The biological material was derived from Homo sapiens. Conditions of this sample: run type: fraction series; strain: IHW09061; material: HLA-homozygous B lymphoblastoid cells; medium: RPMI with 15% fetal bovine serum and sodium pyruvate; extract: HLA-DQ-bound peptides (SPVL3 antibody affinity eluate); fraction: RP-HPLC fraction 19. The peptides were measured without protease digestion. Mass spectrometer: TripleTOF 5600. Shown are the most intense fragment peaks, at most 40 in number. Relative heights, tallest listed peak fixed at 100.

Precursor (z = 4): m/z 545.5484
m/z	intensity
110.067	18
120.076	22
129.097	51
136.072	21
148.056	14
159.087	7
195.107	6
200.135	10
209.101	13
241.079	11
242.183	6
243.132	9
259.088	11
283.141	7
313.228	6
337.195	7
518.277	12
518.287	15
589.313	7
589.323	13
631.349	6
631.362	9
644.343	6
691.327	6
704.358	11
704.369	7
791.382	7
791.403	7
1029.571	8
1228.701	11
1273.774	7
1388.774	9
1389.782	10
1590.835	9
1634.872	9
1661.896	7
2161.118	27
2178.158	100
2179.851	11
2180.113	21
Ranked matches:
1. KAHSGKIKIYFDSDAKIEE | fairly confident, 90%
Modified residues: none
Molecular formula: C98H155N25O31
Monoisotopic mass: 2178.1321 Da
Precursor error: +14.9 ppm
Explained intensity: 25%
Bonds covered: 8 of 18
Source protein: Mucolipin-2 (MCOLN2, Q8IZK6)
Protein's organism: Homo sapiens
Measured neutral mass: 2178.164 Da
Annotated peaks: 148.06 -> y1, 518.29 -> y4, 589.32 -> y5, 704.36 -> y6, 791.38 -> y7, 200.14 -> b2, 337.20 -> b3, 1273.77 -> b11, 1388.77 -> b12, 1590.84 -> b14, 1661.90 -> b15, 259.09 -> y2-H2O, 313.23 -> int(AKI), 1389.78 -> b12 isotope